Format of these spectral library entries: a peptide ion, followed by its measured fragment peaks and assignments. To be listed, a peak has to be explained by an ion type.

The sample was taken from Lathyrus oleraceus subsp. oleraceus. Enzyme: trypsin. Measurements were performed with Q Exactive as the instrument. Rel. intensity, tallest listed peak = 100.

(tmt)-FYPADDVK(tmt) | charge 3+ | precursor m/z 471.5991
120.081;6.1 = F immonium, 136.076;10.5 = Y immonium, 141.102;3.2 = internal PA-CO, 169.097;4.2 = internal PA, 203.066;2.2 = internal DD-CO,
230.170;49.6 = tag ion, 231.061;2.2 = internal DD, 284.124;7.6 = internal PAD, 349.243;21.3 = a1, 359.249;2.8 = y1-NH3,
376.275;87.5 = y1, 377.238;76.6 = b1, 399.151;3.8 = internal PADD, 475.344;25.7 = y2, 512.307;32.1 = a2,
540.302;100.0 = b2, 572.359;1.1 = y3-H2O, 590.371;10.4 = y3, 637.355;2.8 = b3, 680.398;3.0 = a4,
687.387;1.8 = y4-H2O, 705.397;10.5 = y4, 708.392;4.6 = b4, 776.436;1.2 = y5, 823.417;4.9 = b5,
938.448;7.3 = b6
Posterior probability: 0.99